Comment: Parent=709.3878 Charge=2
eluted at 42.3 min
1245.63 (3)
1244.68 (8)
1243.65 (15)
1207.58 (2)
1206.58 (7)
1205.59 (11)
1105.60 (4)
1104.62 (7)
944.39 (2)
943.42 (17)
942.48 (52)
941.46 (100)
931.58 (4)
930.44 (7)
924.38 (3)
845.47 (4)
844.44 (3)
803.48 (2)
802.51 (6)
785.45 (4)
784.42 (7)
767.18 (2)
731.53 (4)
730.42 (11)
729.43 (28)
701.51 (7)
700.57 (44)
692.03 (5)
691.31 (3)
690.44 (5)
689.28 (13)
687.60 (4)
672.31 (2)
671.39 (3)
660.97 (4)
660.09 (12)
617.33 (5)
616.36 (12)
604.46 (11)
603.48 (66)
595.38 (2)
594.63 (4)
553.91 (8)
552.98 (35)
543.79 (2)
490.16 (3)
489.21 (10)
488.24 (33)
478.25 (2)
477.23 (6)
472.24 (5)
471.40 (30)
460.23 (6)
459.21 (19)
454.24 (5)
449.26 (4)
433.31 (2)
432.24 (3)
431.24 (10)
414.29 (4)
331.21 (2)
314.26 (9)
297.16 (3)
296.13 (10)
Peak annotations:
m/z 296.13: b3-H2O
m/z 314.26: b3
m/z 449.26: a4
m/z 459.21: b4-H2O
m/z 471.40: y8++
m/z 477.23: b4
m/z 478.25: b4 isotope
m/z 488.24: y4
m/z 489.21: y4 isotope
m/z 552.98: y9++
m/z 603.48: y10++
m/z 616.36: y5
m/z 617.33: y5 isotope
m/z 660.09: y11++
m/z 671.39: b6-H2O
m/z 689.28: b6
m/z 690.44: b6 isotope
m/z 700.57: prec-H2O++
m/z 729.43: y6
m/z 730.42: y6 isotope
m/z 784.42: b7-H2O
m/z 785.45: b7-H2O isotope
m/z 802.51: b7
m/z 803.48: b7 isotope
m/z 844.44: y7
m/z 924.38: y8-NH3
m/z 930.44: b8
m/z 931.58: b8 isotope
m/z 941.46: y8
m/z 942.48: y8 isotope
m/z 1104.62: y9
m/z 1105.60: y9 isotope
m/z 1205.59: y10
m/z 1206.58: y10 isotope
m/z 1243.65: b11
m/z 1244.68: b11 isotope
Match: VLTYPDLKPTDR
Reliability: high, 99%
Formula: C64H104N16O20; Theoretical neutral mass: 1416.7613 Da; Precursor mass error: -0.2 ppm; Explained intensity: 83%; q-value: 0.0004; Precursor neutral mass: 1416.761 Da; Order not fixed by the main ion series: P9-D11

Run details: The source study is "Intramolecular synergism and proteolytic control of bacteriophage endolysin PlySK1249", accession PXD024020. Organisms in this study: Streptococcus agalactiae FSL S3-026 and Streptococcus dysgalactiae subsp. equisimilis SK1249. Proteins were subjected to digestion with trypsin. The fragment scans are low resolution (about ±0.5 m/z).